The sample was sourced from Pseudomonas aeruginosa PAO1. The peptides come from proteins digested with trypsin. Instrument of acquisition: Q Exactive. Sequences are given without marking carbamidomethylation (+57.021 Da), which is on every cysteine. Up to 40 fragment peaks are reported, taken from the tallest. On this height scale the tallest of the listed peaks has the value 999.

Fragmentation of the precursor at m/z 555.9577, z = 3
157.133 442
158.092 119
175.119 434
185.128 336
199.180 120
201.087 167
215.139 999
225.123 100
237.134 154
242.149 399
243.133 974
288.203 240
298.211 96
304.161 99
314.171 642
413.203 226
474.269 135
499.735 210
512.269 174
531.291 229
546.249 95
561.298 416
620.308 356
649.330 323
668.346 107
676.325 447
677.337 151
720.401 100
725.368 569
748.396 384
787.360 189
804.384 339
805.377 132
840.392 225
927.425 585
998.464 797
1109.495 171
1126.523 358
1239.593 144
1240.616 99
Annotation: y1 +R at 175.119, y2 +E at 304.161, y4 +NL at 531.291, y5 +H at 668.346, y6 +G at 725.368, y7 +D at 840.392, y8 +S at 927.425, y9 +A at 998.464, y9++ at 499.735, y10 +Q at 1126.523, y11++ +L at 620.308, b2 +LE at 243.133, b3 +A at 314.171, y1-NH3 at 158.092, y10-NH3 at 1109.495, b2-H2O at 225.123, a2 at 215.139, int. AI-CO at 157.133, int. AI at 185.128, int. EA at 201.087, int. LQ at 242.149, int. AIL at 298.211
Putative peptide: LEAILQASDGHNLER (very strong)
Modifications: none | Chemical formula: C70H116N22O25 | Calculated mass: 1664.8482 Da | Precursor error: +1.8 ppm | Intensity explained: 69% | Cleavages seen: 12 of 14 | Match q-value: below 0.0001 | Neutral mass: 1664.851 Da | Order not shown by the fragments: L1-E2, N12-L13
Likely co-fragmented peptide: VHPSVEVIQDSGELR, 3+, precursor 555.62. Ions: b2 at 237.134, y2 at 288.203, y4 at 474.269, y5 at 561.298, b6 at 649.330, y6 at 676.325, b7 at 748.396, y7 at 804.384